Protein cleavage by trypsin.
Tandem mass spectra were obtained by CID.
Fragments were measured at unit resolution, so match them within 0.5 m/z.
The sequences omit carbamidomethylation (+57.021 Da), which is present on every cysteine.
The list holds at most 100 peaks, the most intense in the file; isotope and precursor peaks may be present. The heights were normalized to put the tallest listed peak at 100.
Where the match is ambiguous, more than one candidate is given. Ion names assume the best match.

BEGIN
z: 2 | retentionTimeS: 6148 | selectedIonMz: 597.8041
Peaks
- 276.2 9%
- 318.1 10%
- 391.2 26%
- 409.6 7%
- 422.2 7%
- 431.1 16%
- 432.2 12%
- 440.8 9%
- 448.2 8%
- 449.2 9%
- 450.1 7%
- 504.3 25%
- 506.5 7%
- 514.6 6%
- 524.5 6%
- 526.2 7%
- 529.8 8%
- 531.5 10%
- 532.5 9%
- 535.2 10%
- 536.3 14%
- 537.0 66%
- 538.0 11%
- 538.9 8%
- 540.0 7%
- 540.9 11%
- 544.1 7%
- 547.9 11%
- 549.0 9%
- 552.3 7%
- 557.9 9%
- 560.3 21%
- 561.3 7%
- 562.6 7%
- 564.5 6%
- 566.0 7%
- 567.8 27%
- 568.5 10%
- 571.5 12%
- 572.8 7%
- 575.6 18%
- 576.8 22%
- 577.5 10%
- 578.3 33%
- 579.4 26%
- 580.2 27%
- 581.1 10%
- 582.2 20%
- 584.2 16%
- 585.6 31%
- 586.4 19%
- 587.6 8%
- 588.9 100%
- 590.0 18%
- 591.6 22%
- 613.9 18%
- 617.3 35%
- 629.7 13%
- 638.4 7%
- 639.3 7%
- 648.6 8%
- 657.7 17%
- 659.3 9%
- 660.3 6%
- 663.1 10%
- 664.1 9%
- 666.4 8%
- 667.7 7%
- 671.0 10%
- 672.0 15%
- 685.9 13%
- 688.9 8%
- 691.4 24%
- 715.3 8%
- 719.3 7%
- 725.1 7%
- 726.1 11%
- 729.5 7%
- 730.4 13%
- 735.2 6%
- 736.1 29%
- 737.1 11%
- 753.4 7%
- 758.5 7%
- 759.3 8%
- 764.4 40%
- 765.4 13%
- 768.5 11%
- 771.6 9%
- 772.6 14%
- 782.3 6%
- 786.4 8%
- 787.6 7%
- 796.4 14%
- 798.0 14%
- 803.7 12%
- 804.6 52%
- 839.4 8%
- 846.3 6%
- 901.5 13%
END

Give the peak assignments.
* 276.2 = y2
* 318.1 = b3
* 391.2 = y3
* 431.1 = b4
* 504.3 = y4
* 578.3 = b5
* 588.9 = precursor-H2O(2+)
* 617.3 = y5
* 691.4 = b6
* 764.4 = y6
* 765.4 = y6 M+1
* 786.4 = b7-H2O

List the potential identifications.
DSDLFLLDTR - secure, 99%

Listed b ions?
b3, b4, b5 and b6.

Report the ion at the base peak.
For m/z 588.9, the assignment is precursor-H2O(2+): the whole peptide after loss of water.

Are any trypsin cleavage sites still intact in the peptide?
No, none.

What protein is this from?
Bone morphogenetic protein 6 (BMP6, P22004), residues 287 to 296.